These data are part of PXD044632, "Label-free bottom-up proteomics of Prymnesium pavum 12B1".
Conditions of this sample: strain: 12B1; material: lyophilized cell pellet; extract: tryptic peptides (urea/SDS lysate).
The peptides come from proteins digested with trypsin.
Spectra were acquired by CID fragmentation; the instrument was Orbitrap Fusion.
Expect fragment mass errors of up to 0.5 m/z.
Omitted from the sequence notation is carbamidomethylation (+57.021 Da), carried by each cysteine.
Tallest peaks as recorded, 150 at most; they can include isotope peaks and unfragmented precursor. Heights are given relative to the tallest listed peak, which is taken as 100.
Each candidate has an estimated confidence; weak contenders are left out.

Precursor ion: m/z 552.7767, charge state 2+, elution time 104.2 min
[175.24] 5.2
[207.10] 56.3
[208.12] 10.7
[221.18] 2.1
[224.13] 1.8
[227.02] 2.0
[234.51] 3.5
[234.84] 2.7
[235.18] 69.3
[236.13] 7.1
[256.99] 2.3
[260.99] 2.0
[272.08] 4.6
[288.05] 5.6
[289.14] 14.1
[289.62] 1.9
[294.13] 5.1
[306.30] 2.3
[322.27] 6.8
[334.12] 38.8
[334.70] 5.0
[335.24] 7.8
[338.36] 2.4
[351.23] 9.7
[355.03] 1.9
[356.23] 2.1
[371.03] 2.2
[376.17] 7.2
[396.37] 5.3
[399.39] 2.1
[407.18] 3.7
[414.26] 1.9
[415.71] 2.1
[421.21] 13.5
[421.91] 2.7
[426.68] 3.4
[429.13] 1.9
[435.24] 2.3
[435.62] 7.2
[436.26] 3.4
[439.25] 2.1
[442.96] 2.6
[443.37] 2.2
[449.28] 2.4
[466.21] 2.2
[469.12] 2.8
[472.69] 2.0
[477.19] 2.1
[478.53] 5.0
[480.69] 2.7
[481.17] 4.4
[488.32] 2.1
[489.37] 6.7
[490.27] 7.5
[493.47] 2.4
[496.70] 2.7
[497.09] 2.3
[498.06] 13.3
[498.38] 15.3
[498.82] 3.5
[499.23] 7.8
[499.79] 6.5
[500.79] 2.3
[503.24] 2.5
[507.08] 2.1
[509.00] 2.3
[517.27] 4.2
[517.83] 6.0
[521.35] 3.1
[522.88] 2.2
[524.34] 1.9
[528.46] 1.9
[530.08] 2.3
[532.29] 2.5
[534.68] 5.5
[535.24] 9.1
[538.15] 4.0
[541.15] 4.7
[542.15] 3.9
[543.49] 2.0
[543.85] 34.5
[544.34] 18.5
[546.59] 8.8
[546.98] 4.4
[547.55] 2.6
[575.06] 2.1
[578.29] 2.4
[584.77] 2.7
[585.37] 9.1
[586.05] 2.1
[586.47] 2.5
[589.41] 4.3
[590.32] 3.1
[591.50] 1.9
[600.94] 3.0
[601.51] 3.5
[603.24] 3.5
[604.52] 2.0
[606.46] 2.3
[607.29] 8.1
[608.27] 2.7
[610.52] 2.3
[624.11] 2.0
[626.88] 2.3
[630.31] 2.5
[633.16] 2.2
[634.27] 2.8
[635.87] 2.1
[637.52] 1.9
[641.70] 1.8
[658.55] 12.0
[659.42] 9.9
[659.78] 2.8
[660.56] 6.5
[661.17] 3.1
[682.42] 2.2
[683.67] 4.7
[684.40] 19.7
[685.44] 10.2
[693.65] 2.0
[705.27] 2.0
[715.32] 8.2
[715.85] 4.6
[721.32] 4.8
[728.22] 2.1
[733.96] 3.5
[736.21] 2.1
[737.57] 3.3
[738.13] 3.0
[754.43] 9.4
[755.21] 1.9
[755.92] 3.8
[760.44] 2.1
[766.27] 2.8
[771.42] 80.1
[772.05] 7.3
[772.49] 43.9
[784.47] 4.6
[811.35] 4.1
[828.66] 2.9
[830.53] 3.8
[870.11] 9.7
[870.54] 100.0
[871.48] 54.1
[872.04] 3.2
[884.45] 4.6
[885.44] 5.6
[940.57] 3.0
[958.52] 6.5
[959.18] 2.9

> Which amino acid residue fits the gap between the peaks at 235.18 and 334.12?
Observed 98.94, residue mass 99.07, matched to valine (V).

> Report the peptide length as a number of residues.
A total of 9 residues.

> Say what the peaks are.
y2 +FK 294.13, y3 +G 351.23, y4 +F 498.38, y5 +W 684.40, y6 +S 771.42, y7 +V 870.54, b2 +AY 235.18, b3 +V 334.12, b4 +S 421.21, b5 +W 607.29, b6 +F 754.43, b7 +G 811.35, b8 +F 958.52, a2 207.10, prec-18^2 543.85, b5+i 608.27, y5+i 685.44, y7+i 871.48

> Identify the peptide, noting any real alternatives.
AYVSWFGFK
Conf.: very high